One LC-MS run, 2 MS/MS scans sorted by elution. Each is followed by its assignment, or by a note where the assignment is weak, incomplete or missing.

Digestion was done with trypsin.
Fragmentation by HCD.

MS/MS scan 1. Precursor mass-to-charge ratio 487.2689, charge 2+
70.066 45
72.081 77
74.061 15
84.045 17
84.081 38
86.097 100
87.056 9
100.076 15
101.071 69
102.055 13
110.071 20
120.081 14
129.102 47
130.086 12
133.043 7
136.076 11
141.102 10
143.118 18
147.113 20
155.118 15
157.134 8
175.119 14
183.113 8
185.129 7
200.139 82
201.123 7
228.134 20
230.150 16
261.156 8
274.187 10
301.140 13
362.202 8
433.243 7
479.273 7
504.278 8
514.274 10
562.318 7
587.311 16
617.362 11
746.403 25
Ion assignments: y1 +K 147.113, y3 +NT 362.202, y4 +A 433.243, y5 +A 504.278, y6 +L 617.362, y7 +E 746.403, b2 +(cam)-AV 228.134, y1-H2O 129.102, y1-NH3 130.086, y2-H2O 230.150, a1 101.071, a2 200.139, internal LA-CO 157.134, internal LA 185.129, V immonium 72.081, T immonium 74.061, E-H2O immonium 84.045, K-NH3 immonium 84.081, L/I immonium 86.097, N immonium 87.056, E immonium 102.055
Call: (cam)-AVELAANTK
Confidence in the match: 70%

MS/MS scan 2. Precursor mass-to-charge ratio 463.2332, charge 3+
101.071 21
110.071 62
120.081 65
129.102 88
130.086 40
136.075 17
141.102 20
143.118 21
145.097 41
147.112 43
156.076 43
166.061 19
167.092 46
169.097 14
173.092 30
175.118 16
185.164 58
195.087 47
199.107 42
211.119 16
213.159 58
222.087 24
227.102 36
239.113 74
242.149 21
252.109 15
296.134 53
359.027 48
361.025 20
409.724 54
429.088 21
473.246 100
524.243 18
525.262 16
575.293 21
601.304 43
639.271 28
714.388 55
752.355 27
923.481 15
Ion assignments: y1 +K 147.112, y7 923.481, y9++ +PE 575.293, b2 +TH 239.113, y1-H2O 129.102, y1-NH3 130.086, a2 211.119, H immonium 110.071, F immonium 120.081
Call: THPETLD(cam)KFDK
Confidence in the match: 15%
Also possible: THPETLDKFD(cam)K 10%; THPETLDK(cam)FDK 10%
These differ only in where the modification sits.